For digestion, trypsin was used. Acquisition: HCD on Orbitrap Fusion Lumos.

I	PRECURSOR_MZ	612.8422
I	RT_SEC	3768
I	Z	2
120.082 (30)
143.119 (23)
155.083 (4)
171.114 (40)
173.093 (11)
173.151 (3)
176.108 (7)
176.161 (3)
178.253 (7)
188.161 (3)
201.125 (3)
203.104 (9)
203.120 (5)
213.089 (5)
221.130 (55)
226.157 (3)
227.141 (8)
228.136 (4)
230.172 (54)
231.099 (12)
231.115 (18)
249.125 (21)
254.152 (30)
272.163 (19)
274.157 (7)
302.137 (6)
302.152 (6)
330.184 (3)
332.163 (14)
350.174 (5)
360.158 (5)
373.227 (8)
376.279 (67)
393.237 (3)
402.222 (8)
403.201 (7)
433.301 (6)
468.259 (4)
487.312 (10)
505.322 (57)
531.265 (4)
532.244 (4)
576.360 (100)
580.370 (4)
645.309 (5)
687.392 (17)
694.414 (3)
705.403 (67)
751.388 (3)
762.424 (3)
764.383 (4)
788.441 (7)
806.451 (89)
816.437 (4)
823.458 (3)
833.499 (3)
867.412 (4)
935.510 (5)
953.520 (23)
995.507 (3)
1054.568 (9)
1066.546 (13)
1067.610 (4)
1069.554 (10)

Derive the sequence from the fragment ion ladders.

For the precursor at m/z 612.8422 in charge state 2+, the neutral mass is 1223.670 Da.

y-ion series, C-terminus onward, starting at 19.018 (water plus a proton):
y1 376.279: +357.261 = K(+229.16)
y2 505.322: +129.043 = E
y3 576.360: +71.038 = A
y4 705.403: +129.043 = E
y5 806.451: +101.048 = T
y6 953.520: +147.069 = F
y7 1054.568: +101.048 = T
Delta mass, final y ion to intact peptide (MH+): 170.11 = maybe A + V, or G + L/I; order not shown

From a start of one proton (1.007), the b ions read from the N-terminal end:
b2 171.114: +170.107 = maybe A + V, or G + L/I; order not shown
b3 272.163: +101.049 = T

These singly charged ions give only part of the sequence: [gap 170.107]TFTEAEK(+229.16).

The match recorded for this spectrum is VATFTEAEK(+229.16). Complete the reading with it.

170.107 = VA (calculated 170.106)
The peptide's calculated mass is 1223.660 Da.

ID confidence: 0.99
Fragment assignments:
120.082,Imm-F
143.119,a2
155.083,int. AT-H2O
171.114,b2
173.093,int. AT
203.104,int. TE-CO
213.089,int. TE-H2O
221.130,int. TF-CO
230.172,cleaved tag
231.099,int. TE
231.115,int. TF-H2O
249.125,int. TF
254.152,b3-H2O
272.163,b3
302.137,int. TEA
332.163,int. TFT-H2O
350.174,int. TFT
376.279,y1
468.259,y6-H2O 2+
487.312,y2-H2O
505.322,y2
576.360,y3
687.392,y4-H2O
705.403,y4
788.441,y5-H2O
806.451,y5
935.510,y6-H2O
953.520,y6
1054.568,y7